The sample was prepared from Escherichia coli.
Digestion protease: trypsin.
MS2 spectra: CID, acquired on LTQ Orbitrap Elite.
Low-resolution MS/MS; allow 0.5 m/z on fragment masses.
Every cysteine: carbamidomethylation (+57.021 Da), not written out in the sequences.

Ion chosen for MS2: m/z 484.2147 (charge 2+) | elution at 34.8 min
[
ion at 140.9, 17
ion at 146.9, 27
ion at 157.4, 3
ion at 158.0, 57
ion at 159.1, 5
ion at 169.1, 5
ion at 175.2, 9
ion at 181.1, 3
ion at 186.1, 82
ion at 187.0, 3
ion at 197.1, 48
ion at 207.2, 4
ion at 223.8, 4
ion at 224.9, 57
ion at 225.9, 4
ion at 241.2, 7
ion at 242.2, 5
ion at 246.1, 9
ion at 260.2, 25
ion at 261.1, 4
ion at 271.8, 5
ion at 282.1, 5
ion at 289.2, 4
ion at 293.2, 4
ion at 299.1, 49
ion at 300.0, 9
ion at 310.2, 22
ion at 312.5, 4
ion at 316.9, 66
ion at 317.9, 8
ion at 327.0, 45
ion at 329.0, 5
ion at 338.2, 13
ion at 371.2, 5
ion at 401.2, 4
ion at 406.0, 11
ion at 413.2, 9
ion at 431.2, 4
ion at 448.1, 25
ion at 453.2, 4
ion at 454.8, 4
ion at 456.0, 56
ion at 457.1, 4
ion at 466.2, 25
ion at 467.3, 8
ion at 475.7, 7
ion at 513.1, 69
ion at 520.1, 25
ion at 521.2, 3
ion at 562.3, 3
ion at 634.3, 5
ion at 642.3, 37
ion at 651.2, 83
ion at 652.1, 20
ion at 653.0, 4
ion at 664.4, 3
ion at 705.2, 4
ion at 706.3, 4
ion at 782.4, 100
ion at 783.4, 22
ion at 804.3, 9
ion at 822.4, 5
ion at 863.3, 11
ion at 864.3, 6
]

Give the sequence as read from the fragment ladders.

Precursor neutral mass is 966.415 Da (m/z 484.2147, charge state 2+).

Stepping through the y ions from the C-terminus, beginning from water plus a proton (19.018):
y1 146.9: +127.9 = K/Q
y2 246.1: +99.2 = V
y3 406.0: +159.9 = C(+57.02)
y4 520.1: +114.1 = N
y5 651.2: +131.1 = M
y6 782.4: +131.2 = M
End of the y ladder to MH+: 185.0 = a mass that would fit A + N, or G + K/Q

Reading from the N-terminal end, the b series starts at a proton (1.007):
b2 186.1: +185.1 = a mass that would fit A + N, or G + K/Q
b3 316.9: +130.8 = M
b4 448.1: +131.2 = M
b5 562.3: +114.2 = N
From the last b ion to the whole peptide (MH+, less water): 387.1 = a gap of unknown composition

Partial sequence: <185.1>MMNCV(K/Q).

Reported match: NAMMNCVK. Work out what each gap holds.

185.1 = NA (calculated 185.080)
Peptide mass: 966.409 Da (calculated).

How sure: firm
Fragment ions: y1 at 146.9; a2 at 158.0; b2-NH3 at 169.1; b2 at 186.1; y2 at 246.1; b3-H2O at 299.1; b3 at 316.9; y3 at 406.0; b4-NH3 at 431.2; b4 at 448.1; y4 at 520.1; y4 isotope at 521.2; b5 at 562.3; y5 at 651.2; y5 isotope at 652.1; b6-NH3 at 705.2; y6 at 782.4; y6 isotope at 783.4; b7-NH3 at 804.3